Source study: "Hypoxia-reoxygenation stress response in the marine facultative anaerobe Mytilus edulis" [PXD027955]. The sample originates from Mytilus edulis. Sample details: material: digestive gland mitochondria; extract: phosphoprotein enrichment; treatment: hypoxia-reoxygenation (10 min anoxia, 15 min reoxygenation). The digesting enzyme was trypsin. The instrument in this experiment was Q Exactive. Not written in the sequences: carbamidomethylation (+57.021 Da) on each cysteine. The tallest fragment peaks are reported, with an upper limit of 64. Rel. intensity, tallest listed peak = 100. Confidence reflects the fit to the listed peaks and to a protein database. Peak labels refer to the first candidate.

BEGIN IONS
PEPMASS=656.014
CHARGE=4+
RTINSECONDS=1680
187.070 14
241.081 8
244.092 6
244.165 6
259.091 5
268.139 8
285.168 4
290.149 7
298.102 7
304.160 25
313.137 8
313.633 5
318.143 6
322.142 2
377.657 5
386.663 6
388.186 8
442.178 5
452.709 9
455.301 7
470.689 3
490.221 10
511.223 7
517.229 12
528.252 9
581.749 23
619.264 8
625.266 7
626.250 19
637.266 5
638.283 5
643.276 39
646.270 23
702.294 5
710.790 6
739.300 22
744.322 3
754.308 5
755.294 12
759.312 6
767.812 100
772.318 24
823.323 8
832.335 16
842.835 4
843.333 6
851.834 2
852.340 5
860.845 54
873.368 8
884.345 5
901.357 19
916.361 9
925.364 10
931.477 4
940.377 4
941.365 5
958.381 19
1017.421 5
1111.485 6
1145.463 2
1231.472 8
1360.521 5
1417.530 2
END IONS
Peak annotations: 767.812 [y_13++]; 860.845 [y_15++]; 643.276 [b_5]; 304.160 [y_2]; 772.318 [b_6]; 581.749 [y_9++]; 646.270 [y_10++]; 739.300 [y_12++]; 626.250 [b_5-NH3]; 958.381 [b_8]; 901.357 [b_7]; 832.335 [y_14++]; 187.070 [internal EG]; 517.229 [y_8++]; 755.294 [b_6-NH3]; 925.364 [y_16++]; 490.221 [y_4]; 528.252 [b_4]; 452.709 [y_7++]; 916.361 [y_16-H2O++]; 873.368 [a_7]; 313.137 [b_5-H2O++]; 241.081 [internal EE-H2O]; 619.264 [y_5]; 268.139 [b_2-NH3]; 823.323 [y_14-H2O++]; 388.186 [y_6++]; 511.223 [b_4-NH3]; 625.266 [b_5-H2O]; 386.663 [b_6++]; 244.092 [internal QD]; 710.790 [y_11++]; 259.091 [internal EE]; 442.178 [b_7-H2O++]; 754.308 [b_6-H2O]; 377.657 [b_6-H2O++]; 637.266 [y_10-H2O++]; 940.377 [b_8-H2O]; 285.168 [b_2]; 470.689 [b_8-H2O++]; 744.322 [a_6]; 1145.463 [y_9-NH3]; 322.142 [b_5++]; 851.834 [y_15-H2O++]
Ranking:
- QRQDDEEGEGGEEEEEREGEER (0.99)
Mods: none | Chemical formula: C99H153N33O51 | Intensity explained: 85% | Bonds covered: 17 of 21 | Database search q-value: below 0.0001 | Order not fixed by the main ion series: Q1-R2, Q3-D4, G19-E20, E21-R22